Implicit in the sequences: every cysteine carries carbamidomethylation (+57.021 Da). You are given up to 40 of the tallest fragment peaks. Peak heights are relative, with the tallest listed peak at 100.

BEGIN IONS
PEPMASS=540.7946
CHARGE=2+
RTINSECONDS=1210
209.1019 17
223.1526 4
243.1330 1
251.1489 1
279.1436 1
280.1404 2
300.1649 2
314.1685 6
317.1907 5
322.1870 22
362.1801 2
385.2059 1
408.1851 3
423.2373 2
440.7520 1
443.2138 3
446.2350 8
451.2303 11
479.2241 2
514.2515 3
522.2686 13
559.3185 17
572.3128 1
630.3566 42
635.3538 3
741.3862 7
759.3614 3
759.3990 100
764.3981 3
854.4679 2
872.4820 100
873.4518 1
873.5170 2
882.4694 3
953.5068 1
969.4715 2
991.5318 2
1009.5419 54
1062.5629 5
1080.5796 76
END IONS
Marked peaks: 317.19 [y3 +AAR]; 446.24 [y4 +E]; 559.32 [y5 +I]; 630.36 [y6 +A]; 759.40 [y7 +E]; 872.48 [y8 +I]; 1009.54 [y9 +H]; 209.10 [b2 +AH]; 322.19 [b3 +I]; 451.23 [b4 +E]; 522.27 [b5 +A]; 635.35 [b6 +I]; 764.40 [b7 +E]; 300.16 [y3-NH3]; 741.39 [y7-H2O]; 854.47 [y8-H2O]; 991.53 [y9-H2O]; 423.24 [a4]; 1080.58 [parent]; 243.13 [int(IE)]; 251.15 [int(HI)]; 314.17 [int(IEA)]; 385.21 [int(AIEA)]; 443.21 [int(EAIE)]
Sequence: AHIEAIEAAR
Posterior probability: 99%
Molecular formula: C46H77N15O15
Calculated mass: 1079.5724 Da
Precursor error: +2.1 ppm
Bonds covered: 7 of 9
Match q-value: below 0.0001
Organism: Caulobacter vibrioides

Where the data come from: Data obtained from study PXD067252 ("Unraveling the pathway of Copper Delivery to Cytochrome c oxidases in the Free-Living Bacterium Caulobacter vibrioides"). The sample was prepared from Caulobacter vibrioides NA1000. The proteins had been digested by trypsin. MS instrument: timsTOF Pro.